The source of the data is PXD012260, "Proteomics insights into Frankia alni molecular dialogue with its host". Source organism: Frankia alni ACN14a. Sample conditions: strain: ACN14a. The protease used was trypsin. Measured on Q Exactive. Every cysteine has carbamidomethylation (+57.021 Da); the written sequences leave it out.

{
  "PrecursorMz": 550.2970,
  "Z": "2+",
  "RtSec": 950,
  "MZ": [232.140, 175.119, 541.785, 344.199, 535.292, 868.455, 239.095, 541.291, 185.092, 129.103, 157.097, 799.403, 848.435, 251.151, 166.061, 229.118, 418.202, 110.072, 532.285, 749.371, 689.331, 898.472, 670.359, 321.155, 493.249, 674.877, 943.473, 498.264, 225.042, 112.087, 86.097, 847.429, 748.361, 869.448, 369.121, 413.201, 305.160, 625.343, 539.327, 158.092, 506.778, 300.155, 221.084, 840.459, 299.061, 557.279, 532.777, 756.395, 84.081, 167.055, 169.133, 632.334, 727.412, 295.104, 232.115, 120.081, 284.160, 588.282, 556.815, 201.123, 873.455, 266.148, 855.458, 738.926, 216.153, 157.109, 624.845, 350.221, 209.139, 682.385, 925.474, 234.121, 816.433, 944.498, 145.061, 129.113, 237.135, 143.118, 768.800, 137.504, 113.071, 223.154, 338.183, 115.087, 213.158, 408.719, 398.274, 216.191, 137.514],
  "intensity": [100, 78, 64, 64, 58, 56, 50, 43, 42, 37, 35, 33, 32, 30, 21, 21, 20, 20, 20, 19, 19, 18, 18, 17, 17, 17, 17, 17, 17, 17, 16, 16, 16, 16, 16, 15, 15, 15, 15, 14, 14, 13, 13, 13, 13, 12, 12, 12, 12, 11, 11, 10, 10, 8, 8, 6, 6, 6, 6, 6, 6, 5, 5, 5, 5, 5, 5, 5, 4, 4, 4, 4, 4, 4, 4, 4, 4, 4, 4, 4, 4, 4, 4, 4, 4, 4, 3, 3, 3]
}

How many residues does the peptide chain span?
10 residues long.

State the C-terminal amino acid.
The residue is arginine (R).

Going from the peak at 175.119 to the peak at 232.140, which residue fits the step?
For a gap of 57.021, the match is glycine (G), with residue mass 57.021.

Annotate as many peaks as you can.
175.119,y1 +R
232.140,y2 +G
418.202,y4 +GE
344.199,y6++ +IR
816.433,y7 +E
408.719,y7++
506.778,y9++ +PV
185.092,b2 +SP
284.160,b3 +V
413.201,b4 +E
682.385,b6 +IR
868.455,b8 +GE
925.474,b9 +G
157.109,y1-H2O
158.092,y1-NH3
557.279,y5-NH3
670.359,y6-NH3
799.403,y7-NH3
898.472,y8-NH3
498.264,y9-NH3++
266.148,b3-H2O
157.097,a2
840.459,a8
541.291,prec-H2O++
541.785,prec-NH3++
201.123,int VE-CO
229.118,int VE
86.097,Imm-L/I
112.087,Imm-R-NH3
129.113,Imm-R

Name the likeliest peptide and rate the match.
SPVEIRGEGR (99%)

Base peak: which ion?
m/z 232.140 is due to y2, that is, the last 2 residues (GR), charge 1+.

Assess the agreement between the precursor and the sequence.
Taking 550.2964 as the calculated m/z, the error equals +1.2 ppm.

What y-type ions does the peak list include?
y1, y2, y4, y6, y7 and y9.

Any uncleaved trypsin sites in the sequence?
Cleavage was missed after R6, for a total of 1.